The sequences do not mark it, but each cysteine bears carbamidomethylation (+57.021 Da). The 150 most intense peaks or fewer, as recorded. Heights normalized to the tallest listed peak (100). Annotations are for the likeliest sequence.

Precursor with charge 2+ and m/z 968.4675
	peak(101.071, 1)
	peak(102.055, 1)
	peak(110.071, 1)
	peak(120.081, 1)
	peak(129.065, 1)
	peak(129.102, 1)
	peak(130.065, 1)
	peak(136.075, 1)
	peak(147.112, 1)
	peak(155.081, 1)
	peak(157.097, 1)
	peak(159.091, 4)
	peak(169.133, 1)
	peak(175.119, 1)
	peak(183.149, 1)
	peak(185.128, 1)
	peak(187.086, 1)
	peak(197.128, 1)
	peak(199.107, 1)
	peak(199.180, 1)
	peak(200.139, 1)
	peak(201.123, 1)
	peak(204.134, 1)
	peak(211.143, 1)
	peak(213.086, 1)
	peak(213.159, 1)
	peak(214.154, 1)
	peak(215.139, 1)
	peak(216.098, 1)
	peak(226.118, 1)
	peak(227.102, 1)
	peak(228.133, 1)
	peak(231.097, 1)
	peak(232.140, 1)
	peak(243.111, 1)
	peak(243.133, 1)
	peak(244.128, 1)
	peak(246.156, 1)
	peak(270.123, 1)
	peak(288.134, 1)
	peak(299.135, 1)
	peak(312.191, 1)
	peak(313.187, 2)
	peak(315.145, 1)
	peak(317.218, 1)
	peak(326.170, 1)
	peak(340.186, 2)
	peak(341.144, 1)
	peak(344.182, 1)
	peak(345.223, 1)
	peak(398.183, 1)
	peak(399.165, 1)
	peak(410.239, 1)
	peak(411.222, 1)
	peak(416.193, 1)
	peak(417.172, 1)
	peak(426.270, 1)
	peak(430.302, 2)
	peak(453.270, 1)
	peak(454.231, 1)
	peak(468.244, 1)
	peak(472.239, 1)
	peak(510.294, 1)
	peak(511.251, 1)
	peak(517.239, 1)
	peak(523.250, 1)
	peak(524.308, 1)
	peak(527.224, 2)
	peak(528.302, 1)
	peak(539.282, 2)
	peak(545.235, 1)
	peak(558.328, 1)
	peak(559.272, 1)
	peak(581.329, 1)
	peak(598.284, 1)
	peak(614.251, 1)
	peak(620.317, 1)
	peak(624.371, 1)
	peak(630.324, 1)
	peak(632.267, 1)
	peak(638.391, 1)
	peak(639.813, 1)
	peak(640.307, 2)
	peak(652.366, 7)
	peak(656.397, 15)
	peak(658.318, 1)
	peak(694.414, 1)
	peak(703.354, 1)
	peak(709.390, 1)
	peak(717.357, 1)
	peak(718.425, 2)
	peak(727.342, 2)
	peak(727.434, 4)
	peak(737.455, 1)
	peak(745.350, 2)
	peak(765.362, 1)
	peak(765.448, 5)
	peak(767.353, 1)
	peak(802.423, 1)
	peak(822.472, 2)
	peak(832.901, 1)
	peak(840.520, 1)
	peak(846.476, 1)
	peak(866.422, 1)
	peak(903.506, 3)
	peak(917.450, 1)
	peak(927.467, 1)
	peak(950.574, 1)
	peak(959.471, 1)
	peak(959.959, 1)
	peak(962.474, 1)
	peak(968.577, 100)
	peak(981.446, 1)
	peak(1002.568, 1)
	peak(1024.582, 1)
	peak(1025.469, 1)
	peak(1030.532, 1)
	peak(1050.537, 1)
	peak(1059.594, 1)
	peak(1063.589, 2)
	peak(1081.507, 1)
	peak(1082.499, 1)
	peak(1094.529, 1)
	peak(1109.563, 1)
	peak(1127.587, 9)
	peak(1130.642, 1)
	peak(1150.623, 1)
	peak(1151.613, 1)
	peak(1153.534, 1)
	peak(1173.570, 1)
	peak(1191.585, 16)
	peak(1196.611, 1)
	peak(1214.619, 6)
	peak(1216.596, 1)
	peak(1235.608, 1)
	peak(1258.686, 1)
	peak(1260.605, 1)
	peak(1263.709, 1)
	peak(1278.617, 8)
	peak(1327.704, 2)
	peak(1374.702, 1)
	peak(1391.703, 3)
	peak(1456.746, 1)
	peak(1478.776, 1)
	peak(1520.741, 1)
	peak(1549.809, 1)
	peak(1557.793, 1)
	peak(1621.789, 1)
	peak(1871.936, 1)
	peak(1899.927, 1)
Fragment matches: 101.071 a2; 102.055 immonium E; 129.065 b2; 159.091 immonium W; 175.119 y1; 232.140 y2; 315.145 b3; 326.170 PLD internal; 344.182 TEL internal; 345.223 y3; 398.183 b4-H2O; 416.193 b4; 517.239 a5; 527.224 b5-H2O; 545.235 b5; 620.317 y5; 630.324 a6; 639.813 y11++; 640.307 b6-H2O; 658.318 b6; 703.354 y6-CH4SO; 717.357 a7; 727.342 b7-H2O; 745.350 b7; 767.353 y6; 802.423 y7-CH4SO; 866.422 y7; 917.450 y8-CH4SO; 959.471 precursor-H2O++; 959.959 precursor-NH3++; 981.446 y8; 1030.532 y9-CH4SO; 1094.529 y9; 1127.587 y10-CH4SO; 1173.570 y10-H2O; 1191.585 y10; 1214.619 y11-CH4SO; 1260.605 y11-H2O; 1278.617 y11; 1327.704 y12-CH4SO; 1391.703 y12; 1456.746 y13-CH4SO; 1520.741 y13; 1557.793 y14-CH4SO; 1621.789 y14
Proposed peptide: GAWTELSPLDVM(+15.99)QM(+15.99)LGR (very strong)
Calculated mass: 1934.9230 Da
Precursor error: -1.3 ppm
Matched intensity: 30%
Backbone bonds with an ion: 14 of 16
Observed mass: 1934.920 Da
Stretches of unproven order: G1-A2, Q13-M14

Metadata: Organism of origin: Nicotiana benthamiana. Conditions of this sample: material: leaf nuclear fractions and isolated Cajal bodies; extract: fluorescence-activated sorted nuclei and particles, crosslink reversed; method: label-free, Orbitrap Exploris 480, top20 HCD; pooled peak list. The peptides result from digestion with trypsin. Peaks come from MaxQuant's processed lists, in which most multiply charged fragments are given as 1+.